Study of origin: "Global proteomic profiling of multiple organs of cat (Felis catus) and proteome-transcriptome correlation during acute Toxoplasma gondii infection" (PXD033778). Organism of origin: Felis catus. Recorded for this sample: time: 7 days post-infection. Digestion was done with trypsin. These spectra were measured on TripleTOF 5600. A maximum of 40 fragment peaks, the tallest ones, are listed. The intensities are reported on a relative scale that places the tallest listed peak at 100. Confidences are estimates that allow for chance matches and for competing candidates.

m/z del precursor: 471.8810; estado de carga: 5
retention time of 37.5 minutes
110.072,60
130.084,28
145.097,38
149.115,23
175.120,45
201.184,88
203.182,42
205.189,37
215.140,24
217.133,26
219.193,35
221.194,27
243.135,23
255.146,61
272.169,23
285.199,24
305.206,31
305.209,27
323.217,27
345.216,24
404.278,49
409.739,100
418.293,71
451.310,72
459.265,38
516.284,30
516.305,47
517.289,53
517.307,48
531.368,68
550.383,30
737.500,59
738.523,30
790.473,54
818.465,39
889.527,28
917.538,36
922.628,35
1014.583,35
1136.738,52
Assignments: {"451.310": "y1", "550.383": "y2", "404.278": "b1", "345.216": "b3(2+)", "818.465": "b4", "409.739": "b4(2+)", "917.538": "b5", "459.265": "b5(2+)", "1014.583": "b6", "790.473": "a4", "110.072": "immonium H", "305.209": "whole tag"}
Interpretation: [iTRAQ8plex]-VREEVPLELVEAHVK[iTRAQ8plex]
P(correct): 99%
Mods: an iTRAQ 8-plex tag on the N-terminus and an iTRAQ 8-plex tag on K15; Calculated monoisotopic mass: 2354.3783 Da; Matched intensity: 33%; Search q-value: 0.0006